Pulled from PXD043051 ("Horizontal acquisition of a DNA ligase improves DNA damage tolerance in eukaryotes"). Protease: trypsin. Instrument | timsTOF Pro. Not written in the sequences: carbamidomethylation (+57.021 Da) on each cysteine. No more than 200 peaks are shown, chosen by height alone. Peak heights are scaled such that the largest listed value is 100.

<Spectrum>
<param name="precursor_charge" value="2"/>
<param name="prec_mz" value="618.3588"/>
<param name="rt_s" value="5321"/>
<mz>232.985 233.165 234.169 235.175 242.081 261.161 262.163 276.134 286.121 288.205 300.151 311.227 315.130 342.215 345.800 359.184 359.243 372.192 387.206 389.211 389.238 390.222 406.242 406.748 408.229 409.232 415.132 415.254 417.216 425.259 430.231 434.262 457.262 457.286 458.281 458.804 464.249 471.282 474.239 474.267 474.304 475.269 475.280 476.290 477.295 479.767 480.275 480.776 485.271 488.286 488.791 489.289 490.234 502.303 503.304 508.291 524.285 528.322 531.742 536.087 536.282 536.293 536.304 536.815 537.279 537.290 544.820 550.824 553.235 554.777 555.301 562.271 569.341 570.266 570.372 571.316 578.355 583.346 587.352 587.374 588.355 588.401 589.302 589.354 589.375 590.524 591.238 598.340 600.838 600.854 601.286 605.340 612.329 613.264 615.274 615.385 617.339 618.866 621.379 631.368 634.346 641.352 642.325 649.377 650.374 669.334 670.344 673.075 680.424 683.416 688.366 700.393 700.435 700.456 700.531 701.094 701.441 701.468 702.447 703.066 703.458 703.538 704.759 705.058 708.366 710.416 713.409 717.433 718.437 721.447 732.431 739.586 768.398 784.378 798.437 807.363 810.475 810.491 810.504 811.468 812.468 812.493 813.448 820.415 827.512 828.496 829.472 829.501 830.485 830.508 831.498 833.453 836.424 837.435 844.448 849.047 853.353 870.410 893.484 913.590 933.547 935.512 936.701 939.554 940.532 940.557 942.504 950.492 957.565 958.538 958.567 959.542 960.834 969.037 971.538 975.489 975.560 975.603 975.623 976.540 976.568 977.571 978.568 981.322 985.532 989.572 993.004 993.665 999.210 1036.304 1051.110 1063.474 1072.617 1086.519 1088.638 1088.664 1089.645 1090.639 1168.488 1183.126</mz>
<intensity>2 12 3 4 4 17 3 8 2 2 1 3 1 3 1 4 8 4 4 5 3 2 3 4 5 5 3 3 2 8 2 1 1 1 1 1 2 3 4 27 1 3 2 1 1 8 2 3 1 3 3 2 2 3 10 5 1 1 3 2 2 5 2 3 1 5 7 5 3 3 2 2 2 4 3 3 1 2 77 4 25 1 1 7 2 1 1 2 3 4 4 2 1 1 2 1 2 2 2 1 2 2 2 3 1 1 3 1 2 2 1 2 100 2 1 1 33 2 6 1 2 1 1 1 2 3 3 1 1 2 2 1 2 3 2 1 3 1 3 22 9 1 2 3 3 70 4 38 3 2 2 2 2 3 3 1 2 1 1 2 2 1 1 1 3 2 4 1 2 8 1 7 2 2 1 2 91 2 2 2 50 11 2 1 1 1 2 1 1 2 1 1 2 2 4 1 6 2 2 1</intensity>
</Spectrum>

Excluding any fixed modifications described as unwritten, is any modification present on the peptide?
No, none.

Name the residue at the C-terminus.
R, arginine.

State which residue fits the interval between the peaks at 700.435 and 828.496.
Measured gap 128.061 versus residue mass 128.059: a match to glutamine (Q).

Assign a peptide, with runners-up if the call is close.
FLFQIIDAIR [near certain]

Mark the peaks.
288.205 -> y2 +IR | 359.243 -> y3 +A | 474.267 -> y4 +D | 587.352 -> y5 +I | 700.435 -> y6 +I | 828.496 -> y7 +Q | 975.560 -> y8 +F | 488.286 -> y8 2+ | 1088.638 -> y9 +L | 544.820 -> y9 2+ | 261.161 -> b2 +FL | 408.229 -> b3 +F | 536.293 -> b4 +Q | 649.377 -> b5 +I | 342.215 -> y3-NH3 | 569.341 -> y5-H2O | 683.416 -> y6-NH3 | 810.475 -> y7-H2O | 811.468 -> y7-NH3 | 406.242 -> y7-NH3 2+ | 957.565 -> y8-H2O | 958.538 -> y8-NH3 | 479.767 -> y8-NH3 2+ | 536.304 -> y9-NH3 2+ | 390.222 -> b3-H2O | 631.368 -> b5-H2O | 233.165 -> a2 | 508.291 -> a4 | 621.379 -> a5 | 276.134 -> internal FQ | 502.303 -> internal LFQI | 234.169 -> a2 M+1 | 262.163 -> b2 M+1 | 475.269 -> y4 M+1 | 488.791 -> y8 2+ M+1 | 489.289 -> y8 2+ M+2 | 588.355 -> y5 M+1 | 589.354 -> y5 M+2 | 650.374 -> b5 M+1 | 812.468 -> y7-NH3 M+1 | 829.501 -> y7 M+1 | 830.508 -> y7 M+2 | 958.567 -> y8-H2O M+1 | 959.542 -> y8-NH3 M+1

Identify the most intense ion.
m/z 700.435 is y6: the last 6 residues (IIDAIR), charge 1+.

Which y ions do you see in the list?
y2, y3, y4, y5, y6, y7, y8 and y9.